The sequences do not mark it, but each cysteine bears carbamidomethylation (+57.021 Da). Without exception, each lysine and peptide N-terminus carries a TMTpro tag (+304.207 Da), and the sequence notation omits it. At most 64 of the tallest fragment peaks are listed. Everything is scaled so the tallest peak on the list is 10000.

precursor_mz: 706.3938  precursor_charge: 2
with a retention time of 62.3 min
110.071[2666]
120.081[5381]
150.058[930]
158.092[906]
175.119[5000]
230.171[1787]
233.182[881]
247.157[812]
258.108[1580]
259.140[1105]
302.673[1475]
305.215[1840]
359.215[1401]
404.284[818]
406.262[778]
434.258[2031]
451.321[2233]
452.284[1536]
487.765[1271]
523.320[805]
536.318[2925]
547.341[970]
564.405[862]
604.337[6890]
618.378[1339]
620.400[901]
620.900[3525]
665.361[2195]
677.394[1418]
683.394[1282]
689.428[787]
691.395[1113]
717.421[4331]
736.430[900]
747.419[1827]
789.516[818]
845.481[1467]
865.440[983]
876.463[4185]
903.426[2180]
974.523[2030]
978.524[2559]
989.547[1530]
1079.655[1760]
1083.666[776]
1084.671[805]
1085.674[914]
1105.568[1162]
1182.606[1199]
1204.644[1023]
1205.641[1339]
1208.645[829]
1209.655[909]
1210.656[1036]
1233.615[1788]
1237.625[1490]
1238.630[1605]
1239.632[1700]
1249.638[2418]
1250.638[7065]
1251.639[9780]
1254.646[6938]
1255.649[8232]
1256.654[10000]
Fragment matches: [(175.119, "y1"), (536.318, "y4"), (665.361, "y5"), (865.440, "y7"), (978.524, "y8"), (434.258, "b1"), (547.341, "b2"), (618.378, "b3"), (747.419, "b4"), (876.463, "b5"), (989.547, "b6"), (158.092, "y1-NH3"), (259.140, "y2-NH3"), (406.262, "a1"), (120.081, "Imm-F"), (305.215, "intact tag")]
Peptide matches:
  EIAEELFTR (99%)
Modified residues: only the fixed ones
Monoisotopic mass: 1410.7679 Da
Mass error: +3.6 ppm
Matched intensity: 25%
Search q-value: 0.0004
Protein: AMP deaminase 2 (AMPD2, Q01433)
Measured neutral mass: 1410.773 Da

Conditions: Sample origin: Homo sapiens. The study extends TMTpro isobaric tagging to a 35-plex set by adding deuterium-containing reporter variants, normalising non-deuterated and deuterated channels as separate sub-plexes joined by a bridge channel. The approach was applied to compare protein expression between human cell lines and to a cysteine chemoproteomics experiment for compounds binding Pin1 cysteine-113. Conditions of this sample: material: cells. The proteins had been digested by trypsin. Fragmented by HCD.